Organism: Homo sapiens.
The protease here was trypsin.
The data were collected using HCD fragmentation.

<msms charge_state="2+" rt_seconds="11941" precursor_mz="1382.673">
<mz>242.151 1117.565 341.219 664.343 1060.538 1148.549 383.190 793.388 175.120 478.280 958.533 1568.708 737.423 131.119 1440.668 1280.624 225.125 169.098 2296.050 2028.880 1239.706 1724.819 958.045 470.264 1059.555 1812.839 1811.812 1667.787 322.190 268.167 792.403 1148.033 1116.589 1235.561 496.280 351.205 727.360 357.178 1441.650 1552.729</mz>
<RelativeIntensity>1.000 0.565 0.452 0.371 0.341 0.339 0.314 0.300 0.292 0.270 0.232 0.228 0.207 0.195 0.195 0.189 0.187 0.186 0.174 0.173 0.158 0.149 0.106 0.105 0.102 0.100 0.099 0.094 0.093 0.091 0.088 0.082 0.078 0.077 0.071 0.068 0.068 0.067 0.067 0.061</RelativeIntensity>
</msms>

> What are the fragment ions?
  242.151 b2
  1117.565 y11
  341.219 b3
  664.343 y6
  1060.538 y10
  793.388 y7
  175.120 y1
  478.280 y4
  1568.708 y14
  737.423 b7
  1440.668 y13
  1280.624 y12
  225.125 b2-NH3
  169.098 internal-PA
  1724.819 y16
  470.264 b4
  1811.812 y17
  1667.787 y15
  322.190 y2
  268.167 internal-PAV
  1148.033 y22++
  357.178 internal-QVE

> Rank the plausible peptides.
1. LQVEPAVDTSGVQC(+57.02)YGPGIEGQ(+0.98)GVFR (0.99)